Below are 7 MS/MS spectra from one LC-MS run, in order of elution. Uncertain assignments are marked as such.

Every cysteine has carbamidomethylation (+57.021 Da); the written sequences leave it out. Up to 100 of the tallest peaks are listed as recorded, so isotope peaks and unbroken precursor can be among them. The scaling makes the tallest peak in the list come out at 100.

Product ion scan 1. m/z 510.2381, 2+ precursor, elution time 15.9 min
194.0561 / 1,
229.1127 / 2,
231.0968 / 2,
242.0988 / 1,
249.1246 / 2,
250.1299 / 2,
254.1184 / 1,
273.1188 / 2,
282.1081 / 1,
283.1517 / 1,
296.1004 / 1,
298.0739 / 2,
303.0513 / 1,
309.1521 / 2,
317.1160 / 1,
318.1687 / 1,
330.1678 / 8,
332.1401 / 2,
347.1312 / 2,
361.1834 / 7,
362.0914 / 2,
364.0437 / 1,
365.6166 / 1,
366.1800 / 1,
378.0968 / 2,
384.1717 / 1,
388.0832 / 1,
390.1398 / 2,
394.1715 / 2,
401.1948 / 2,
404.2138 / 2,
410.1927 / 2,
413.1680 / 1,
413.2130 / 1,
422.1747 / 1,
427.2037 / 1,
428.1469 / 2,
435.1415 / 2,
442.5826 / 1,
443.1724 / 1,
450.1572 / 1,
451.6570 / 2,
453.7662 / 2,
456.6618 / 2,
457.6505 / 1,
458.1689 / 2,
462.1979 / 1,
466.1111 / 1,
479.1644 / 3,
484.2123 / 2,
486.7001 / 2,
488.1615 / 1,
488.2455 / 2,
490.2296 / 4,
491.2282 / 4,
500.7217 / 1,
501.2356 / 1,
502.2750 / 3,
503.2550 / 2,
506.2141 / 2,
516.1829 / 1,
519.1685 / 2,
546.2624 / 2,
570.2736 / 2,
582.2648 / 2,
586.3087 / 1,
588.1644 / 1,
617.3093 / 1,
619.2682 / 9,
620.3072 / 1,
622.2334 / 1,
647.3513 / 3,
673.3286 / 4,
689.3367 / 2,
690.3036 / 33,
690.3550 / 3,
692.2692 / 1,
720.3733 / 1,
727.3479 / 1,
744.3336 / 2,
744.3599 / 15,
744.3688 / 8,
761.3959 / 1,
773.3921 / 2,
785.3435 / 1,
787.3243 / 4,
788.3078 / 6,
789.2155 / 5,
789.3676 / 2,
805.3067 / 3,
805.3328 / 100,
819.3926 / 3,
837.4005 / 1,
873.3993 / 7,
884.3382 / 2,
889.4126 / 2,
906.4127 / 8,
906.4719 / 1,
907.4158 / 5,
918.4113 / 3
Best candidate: TIDAEEADR 0.99
Molecular formula: C40H66N12O19; Explained intensity: 49%; Cleavages seen: 6 of 8; Protein's organism: Caulobacter vibrioides
Annotated peaks: 805.33 -> y7, 690.30 -> y6, 619.27 -> y5, 330.17 -> b3, 361.18 -> y3, 788.31 -> y7-NH3, 787.32 -> y7-H2O, 490.23 -> y4, 918.41 -> y8, 273.12 -> y2-NH3, 394.17 -> y7-H2O 2+, 501.24 -> parent-H2O 2+

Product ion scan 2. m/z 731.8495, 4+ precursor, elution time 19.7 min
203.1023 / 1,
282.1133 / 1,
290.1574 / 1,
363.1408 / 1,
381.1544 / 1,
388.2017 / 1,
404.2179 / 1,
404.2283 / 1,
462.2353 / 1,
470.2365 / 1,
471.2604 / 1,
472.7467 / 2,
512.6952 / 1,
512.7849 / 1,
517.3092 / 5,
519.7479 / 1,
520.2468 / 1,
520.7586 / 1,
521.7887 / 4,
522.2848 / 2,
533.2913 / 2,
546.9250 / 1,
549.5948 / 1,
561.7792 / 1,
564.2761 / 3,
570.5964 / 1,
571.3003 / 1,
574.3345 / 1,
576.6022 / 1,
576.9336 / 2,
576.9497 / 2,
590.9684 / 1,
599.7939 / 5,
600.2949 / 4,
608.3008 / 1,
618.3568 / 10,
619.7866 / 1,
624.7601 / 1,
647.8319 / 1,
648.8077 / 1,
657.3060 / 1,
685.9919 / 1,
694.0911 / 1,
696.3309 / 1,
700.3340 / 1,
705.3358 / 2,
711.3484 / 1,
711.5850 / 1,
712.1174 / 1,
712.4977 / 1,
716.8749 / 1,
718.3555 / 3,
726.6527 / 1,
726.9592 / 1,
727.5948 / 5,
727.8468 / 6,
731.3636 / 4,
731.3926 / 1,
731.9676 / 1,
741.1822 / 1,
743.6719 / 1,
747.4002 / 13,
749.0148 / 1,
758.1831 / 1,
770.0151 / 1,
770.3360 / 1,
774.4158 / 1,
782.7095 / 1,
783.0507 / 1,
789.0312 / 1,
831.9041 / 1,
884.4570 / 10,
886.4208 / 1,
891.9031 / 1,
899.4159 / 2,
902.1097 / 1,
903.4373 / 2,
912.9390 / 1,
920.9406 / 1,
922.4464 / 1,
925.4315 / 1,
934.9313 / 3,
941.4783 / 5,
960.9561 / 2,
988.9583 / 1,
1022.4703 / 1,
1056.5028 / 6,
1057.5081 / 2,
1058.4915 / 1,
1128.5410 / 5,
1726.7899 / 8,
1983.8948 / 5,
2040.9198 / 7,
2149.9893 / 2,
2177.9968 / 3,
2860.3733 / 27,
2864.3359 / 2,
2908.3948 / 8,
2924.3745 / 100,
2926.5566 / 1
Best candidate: SM[Oxidation]NNVGRPTRPEAANDAAN[Deamidated]GHETLTGAR 0.90
Molecular formula: C116H190N42O45S; Explained intensity: 63%; Cleavages seen: 10 of 27; Protein's organism: Caulobacter vibrioides
Annotated peaks: 2924.37 -> parent, 747.40 -> y7, 884.46 -> y8, 618.36 -> y6, 1726.79 -> b16, 2040.92 -> b20, 1056.50 -> y10, 727.85 -> parent-NH3 4+ M+1, 1983.89 -> b19, 941.48 -> y9, 517.31 -> y5, 727.59 -> parent-NH3 4+, 599.79 -> y12 2+, 600.29 -> y12 2+ M+1, 934.93 -> b18 2+, 564.28 -> y11 2+, 2178.00 -> b21, 899.42 -> b17 2+, 2149.99 -> a21, 705.34 -> b13-NH3 2+, 1057.51 -> y10 M+1, 726.65 -> b21 3+, 520.25 -> y10-NH3 2+, 519.75 -> y10-H2O 2+, 381.15 -> AN[Deamidated]GH internal, 404.23 -> y4, 657.31 -> y13 2+, 711.35 -> b7-CH4SO, 462.24 -> y9-H2O 2+

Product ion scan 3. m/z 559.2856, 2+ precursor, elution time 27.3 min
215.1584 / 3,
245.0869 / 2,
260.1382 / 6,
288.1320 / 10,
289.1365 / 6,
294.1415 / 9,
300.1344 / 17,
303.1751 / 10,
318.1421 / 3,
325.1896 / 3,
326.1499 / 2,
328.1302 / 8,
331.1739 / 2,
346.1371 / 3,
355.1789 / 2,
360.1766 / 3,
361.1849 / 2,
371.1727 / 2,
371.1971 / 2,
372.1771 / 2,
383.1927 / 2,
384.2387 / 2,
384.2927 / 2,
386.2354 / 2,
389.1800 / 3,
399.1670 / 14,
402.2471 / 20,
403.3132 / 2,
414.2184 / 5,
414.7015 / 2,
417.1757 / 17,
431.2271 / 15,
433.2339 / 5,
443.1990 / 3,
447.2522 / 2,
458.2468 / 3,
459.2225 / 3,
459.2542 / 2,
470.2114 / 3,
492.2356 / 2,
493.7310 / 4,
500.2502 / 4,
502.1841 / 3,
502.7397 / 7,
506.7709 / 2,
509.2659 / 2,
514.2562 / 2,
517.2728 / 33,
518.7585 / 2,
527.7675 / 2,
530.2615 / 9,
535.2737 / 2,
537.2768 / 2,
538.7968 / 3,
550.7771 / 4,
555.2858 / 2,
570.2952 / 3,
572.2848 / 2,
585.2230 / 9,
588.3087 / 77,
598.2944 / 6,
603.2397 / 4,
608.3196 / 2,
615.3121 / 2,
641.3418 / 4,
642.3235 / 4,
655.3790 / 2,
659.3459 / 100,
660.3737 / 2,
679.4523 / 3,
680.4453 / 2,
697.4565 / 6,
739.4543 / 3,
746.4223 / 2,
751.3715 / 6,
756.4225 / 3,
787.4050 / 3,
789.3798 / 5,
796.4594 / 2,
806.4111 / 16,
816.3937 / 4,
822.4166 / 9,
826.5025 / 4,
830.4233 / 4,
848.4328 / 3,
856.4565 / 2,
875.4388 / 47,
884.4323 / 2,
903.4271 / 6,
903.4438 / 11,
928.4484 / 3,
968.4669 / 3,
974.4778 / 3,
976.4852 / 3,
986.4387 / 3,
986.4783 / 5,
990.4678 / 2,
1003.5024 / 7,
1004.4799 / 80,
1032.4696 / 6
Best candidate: IES[Dehydrated]FAADVQR 0.90
Molecular formula: C49H76N14O16; Explained intensity: 65%; Cleavages seen: 8 of 9; Protein's organism: Caulobacter vibrioides
Annotated peaks: 659.35 -> y6, 1004.48 -> y9, 588.31 -> y5, 875.44 -> y8, 517.27 -> y4, 402.25 -> y3, 417.18 -> ES[Dehydrated]FA internal, 806.41 -> y7, 431.23 -> a4, 303.18 -> y2, 288.13 -> S[Dehydrated]FA internal, 294.14 -> b3-H2O, 530.26 -> b5, 328.13 -> ES[Dehydrated]F-H2O internal, 502.74 -> y9 2+, 986.48 -> y9-H2O, 789.38 -> y7-NH3, 550.78 -> parent-NH3 2+, 500.25 -> y4-NH3, 642.32 -> y6-NH3, 493.73 -> y9-H2O 2+, 641.34 -> y6-H2O, 346.14 -> ES[Dehydrated]F internal, 459.22 -> b4, 570.30 -> y5-H2O

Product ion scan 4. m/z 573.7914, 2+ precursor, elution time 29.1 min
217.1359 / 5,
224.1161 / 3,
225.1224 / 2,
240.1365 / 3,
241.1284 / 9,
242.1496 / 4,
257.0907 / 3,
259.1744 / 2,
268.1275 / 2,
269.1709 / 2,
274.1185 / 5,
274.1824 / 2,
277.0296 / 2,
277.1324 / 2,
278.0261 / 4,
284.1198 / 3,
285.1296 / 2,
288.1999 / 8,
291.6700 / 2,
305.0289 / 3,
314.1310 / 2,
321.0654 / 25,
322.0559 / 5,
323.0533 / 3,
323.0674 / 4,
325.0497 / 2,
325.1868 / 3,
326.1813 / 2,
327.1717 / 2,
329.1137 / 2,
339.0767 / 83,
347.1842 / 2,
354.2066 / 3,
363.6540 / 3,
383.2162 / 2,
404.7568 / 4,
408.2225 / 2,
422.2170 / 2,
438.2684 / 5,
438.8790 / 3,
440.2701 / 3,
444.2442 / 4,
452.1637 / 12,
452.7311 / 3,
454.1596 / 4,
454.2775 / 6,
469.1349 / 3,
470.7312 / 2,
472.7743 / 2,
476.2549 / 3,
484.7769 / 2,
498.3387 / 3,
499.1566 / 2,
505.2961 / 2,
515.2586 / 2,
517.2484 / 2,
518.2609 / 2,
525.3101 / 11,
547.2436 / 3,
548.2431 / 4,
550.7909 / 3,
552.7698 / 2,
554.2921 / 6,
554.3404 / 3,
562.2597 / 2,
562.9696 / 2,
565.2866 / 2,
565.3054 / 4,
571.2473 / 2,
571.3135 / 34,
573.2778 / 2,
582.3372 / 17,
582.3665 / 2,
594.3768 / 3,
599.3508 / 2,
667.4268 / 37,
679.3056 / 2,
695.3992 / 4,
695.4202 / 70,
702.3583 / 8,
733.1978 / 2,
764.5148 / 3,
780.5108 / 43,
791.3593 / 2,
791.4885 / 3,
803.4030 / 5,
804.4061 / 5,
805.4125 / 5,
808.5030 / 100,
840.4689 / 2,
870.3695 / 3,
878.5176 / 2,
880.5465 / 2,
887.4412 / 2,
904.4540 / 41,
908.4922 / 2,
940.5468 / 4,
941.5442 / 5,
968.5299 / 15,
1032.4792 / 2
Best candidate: TRPVAGIICC 0.99
Molecular formula: C47H83N15O14S2; Explained intensity: 59%; Cleavages seen: 6 of 9; Protein's organism: Caulobacter vibrioides
Annotated peaks: 808.50 -> b8, 339.08 -> y2, 695.42 -> b7, 780.51 -> a8, 667.43 -> a7, 582.34 -> b6, 968.53 -> b9, 452.16 -> y3, 525.31 -> b5, 241.13 -> b2-NH3, 454.28 -> b4, 438.27 -> PVAGI internal, 941.54 -> a9 M+1, 940.55 -> a9, 404.76 -> b8 2+, 242.15 -> AGI internal, 565.31 -> b6-NH3, 791.49 -> b8-NH3, 325.19 -> PVAG internal, 554.34 -> a6, 476.25 -> b9-NH3 2+, 484.78 -> b9 2+, 291.67 -> b6 2+, 565.29 -> parent-NH3 2+

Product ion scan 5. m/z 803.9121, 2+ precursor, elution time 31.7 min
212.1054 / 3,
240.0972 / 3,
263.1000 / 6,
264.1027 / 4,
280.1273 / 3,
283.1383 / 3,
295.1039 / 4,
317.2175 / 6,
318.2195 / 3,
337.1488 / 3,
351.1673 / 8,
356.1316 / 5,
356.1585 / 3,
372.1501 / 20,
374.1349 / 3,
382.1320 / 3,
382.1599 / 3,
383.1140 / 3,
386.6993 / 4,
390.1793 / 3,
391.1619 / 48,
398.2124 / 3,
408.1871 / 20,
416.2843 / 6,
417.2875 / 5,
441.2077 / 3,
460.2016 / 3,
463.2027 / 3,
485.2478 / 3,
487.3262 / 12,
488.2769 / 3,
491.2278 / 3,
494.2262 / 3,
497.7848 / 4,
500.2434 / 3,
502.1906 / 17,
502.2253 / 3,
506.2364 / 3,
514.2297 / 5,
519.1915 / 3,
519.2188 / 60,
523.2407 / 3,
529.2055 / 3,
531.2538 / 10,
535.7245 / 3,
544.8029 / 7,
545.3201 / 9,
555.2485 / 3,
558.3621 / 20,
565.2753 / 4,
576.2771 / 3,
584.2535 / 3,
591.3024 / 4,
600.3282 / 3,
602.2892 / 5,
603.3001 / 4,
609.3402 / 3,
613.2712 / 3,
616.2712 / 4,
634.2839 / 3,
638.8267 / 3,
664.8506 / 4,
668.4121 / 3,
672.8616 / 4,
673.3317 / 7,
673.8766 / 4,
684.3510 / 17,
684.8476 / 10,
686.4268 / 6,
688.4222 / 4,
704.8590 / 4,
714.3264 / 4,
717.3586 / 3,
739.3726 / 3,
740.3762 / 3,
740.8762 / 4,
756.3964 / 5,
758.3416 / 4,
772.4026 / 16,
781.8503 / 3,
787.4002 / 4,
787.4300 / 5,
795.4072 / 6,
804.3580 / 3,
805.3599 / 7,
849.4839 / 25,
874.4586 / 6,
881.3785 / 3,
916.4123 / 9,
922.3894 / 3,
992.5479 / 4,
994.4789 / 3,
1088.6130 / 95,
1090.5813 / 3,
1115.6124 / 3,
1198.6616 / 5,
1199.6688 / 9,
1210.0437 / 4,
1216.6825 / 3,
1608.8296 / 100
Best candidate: FDQQPAAYQAAVIGK 0.99
Molecular formula: C73H111N19O22; Explained intensity: 47%; Cleavages seen: 10 of 14; Protein's organism: Caulobacter vibrioides
Annotated peaks: 1088.61 -> y11, 519.22 -> b4, 391.16 -> b3, 849.48 -> y8, 372.15 -> DQQ internal, 558.36 -> y6, 502.19 -> b4-NH3, 487.33 -> y5, 531.25 -> PAAYQ internal, 544.80 -> y11 2+, 686.43 -> y7, 317.22 -> y3, 416.28 -> y4, 795.41 -> parent-NH3 2+, 263.10 -> b2, 602.29 -> PAAYQA internal, 616.27 -> b5, 758.34 -> b7, 672.86 -> y13 2+, 318.22 -> y3 M+1, 1216.68 -> y12, 491.23 -> a4, 374.13 -> b3-NH3, 600.33 -> y12-NH3 2+

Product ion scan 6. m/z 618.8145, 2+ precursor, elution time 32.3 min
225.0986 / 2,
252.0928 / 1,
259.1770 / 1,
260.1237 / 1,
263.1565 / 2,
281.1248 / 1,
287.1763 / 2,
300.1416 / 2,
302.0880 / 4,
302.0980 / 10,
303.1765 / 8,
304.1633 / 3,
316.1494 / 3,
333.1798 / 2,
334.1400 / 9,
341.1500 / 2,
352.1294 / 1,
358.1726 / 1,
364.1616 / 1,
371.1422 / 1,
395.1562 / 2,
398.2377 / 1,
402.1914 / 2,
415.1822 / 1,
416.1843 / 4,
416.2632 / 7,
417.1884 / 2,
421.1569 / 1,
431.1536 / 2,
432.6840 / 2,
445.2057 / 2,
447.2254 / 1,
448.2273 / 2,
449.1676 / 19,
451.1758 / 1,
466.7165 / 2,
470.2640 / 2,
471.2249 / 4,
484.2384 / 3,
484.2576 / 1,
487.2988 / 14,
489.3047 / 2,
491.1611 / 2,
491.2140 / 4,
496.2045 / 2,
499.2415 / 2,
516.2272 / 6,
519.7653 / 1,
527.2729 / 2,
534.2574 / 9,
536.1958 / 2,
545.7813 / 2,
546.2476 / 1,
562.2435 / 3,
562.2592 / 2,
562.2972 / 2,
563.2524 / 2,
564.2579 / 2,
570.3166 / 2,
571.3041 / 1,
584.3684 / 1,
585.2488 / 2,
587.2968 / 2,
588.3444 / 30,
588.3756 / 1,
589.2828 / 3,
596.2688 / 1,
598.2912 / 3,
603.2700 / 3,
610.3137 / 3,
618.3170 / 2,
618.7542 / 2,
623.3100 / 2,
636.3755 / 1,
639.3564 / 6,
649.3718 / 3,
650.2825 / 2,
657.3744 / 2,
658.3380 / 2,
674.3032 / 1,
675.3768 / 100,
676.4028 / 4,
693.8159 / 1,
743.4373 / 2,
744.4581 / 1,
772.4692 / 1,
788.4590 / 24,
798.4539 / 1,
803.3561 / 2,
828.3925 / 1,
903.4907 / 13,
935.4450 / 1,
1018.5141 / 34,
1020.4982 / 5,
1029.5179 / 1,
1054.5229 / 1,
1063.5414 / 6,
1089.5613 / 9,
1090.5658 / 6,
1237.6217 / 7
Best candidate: FADDLSTAIQR 0.99
Molecular formula: C53H85N15O19; Explained intensity: 64%; Cleavages seen: 9 of 10; Protein's organism: Caulobacter vibrioides
Annotated peaks: 675.38 -> y6, 1018.51 -> y9, 588.34 -> y5, 788.46 -> y7, 449.17 -> b4, 487.30 -> y4, 903.49 -> y8, 302.10 -> ADD internal, 334.14 -> b3, 534.26 -> a5, 1089.56 -> y10, 303.18 -> y2, 416.26 -> y3, 1090.57 -> y10 M+1, 316.15 -> DLS internal, 562.24 -> b5, 803.36 -> b8-H2O, 470.26 -> y4-NH3, 657.37 -> y6-H2O, 431.15 -> b4-H2O, 415.18 -> ADDL internal, 260.12 -> STA internal

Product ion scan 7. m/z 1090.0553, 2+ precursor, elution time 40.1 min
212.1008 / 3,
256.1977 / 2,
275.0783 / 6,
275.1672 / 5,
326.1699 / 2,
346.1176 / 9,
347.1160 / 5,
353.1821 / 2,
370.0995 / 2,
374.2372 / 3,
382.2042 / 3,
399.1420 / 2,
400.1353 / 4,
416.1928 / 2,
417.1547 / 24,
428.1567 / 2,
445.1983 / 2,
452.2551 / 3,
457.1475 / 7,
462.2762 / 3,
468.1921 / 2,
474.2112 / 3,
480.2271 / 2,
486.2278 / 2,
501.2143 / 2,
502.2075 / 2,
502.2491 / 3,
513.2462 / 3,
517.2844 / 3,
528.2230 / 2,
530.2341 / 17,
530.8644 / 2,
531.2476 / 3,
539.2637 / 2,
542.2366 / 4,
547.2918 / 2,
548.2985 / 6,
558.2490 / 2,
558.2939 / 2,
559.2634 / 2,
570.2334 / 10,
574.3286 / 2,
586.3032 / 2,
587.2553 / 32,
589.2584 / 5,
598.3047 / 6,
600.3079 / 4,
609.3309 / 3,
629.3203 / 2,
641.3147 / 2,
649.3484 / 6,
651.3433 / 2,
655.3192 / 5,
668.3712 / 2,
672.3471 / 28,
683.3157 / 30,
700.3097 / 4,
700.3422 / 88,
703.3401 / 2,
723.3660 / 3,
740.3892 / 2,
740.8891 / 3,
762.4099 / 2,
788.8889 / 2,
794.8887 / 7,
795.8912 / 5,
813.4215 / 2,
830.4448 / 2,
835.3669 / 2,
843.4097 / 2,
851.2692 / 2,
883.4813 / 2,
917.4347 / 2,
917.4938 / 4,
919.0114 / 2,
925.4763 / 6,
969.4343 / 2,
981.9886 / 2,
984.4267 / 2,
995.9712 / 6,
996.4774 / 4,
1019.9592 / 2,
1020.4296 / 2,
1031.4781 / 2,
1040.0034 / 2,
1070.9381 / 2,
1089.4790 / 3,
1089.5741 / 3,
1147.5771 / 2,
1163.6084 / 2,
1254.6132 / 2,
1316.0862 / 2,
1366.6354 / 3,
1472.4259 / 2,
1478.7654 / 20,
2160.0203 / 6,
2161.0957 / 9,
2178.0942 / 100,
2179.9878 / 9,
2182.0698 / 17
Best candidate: NCAALGIPAGTN[Deamidated]IIYTSSVAGK 0.80
Annotated peaks: 700.34 -> b7, 587.26 -> b6, 683.32 -> b7-NH3, 672.35 -> a7, 417.15 -> b4, 530.23 -> b5, 570.23 -> b6-NH3, 346.12 -> b3, 925.48 -> y9, 649.35 -> y7, 548.30 -> y6, 275.08 -> b2, 275.17 -> y3, 917.49 -> y19 2+, 740.89 -> y15 2+ M+1, 374.24 -> y4, 1254.61 -> b13, 399.14 -> b4-H2O, 559.26 -> a6, 416.19 -> CAAL internal, 740.39 -> y15 2+

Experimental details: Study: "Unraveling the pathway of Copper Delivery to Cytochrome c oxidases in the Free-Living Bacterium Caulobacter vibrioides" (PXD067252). The origin of the sample is Caulobacter vibrioides NA1000. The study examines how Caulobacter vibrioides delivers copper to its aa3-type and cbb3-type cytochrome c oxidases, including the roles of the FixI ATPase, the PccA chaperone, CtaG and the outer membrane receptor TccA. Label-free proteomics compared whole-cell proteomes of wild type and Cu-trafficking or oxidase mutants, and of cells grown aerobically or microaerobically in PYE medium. Sample conditions: strain: NA1000; material: whole cells. The protein sample was treated with trypsin for digestion. Instrument | timsTOF Pro.